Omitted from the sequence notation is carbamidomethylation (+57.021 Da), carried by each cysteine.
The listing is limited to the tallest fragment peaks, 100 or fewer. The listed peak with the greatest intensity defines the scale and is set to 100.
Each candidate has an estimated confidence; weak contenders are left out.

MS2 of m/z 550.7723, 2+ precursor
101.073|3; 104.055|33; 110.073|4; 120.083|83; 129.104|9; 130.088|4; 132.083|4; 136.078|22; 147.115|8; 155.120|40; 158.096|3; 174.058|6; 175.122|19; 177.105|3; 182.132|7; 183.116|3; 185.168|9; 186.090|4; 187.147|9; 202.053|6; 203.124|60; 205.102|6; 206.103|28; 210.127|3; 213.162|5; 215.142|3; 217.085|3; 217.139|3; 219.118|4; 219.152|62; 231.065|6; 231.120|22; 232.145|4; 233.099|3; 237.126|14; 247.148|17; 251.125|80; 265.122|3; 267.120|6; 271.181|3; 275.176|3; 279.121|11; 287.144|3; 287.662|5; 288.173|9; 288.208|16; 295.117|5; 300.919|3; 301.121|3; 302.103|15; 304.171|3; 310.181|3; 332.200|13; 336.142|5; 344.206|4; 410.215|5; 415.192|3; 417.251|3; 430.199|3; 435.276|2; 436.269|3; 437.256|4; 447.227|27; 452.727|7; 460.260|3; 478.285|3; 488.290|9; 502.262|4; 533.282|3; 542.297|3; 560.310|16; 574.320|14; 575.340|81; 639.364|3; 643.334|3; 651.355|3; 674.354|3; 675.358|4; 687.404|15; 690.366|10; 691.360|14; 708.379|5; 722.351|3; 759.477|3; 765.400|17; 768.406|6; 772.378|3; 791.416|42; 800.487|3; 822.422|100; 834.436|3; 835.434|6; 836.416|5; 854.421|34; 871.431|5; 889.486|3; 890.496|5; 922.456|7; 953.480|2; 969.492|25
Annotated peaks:
104.055  immonium M
120.083  immonium F
136.078  immonium Y
158.096  y1-NH3
175.122  y1
251.125  a2
271.181  y2-NH3
279.121  b2
288.208  y2
336.142  b3
417.251  y3
488.290  y4
651.355  y5
690.366  y6-H2O
708.379  y6
765.400  y7
822.422  y8
969.492  y9
Potential peptides:
1) MFGGGYAELR, very strong
Elemental formula: C49H73N13O14S
Mass error: +16.3 ppm
Backbone bonds with an ion: 9 of 9
Order not fixed by the main ion series: none

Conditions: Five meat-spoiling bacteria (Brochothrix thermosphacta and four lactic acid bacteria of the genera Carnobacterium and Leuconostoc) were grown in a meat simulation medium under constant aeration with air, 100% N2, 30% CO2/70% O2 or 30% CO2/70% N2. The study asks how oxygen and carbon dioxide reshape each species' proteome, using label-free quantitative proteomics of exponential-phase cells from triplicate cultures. Peptides were generated by digestion with trypsin. Recorded with HCD fragmentation (instrument: Q Exactive HF-X).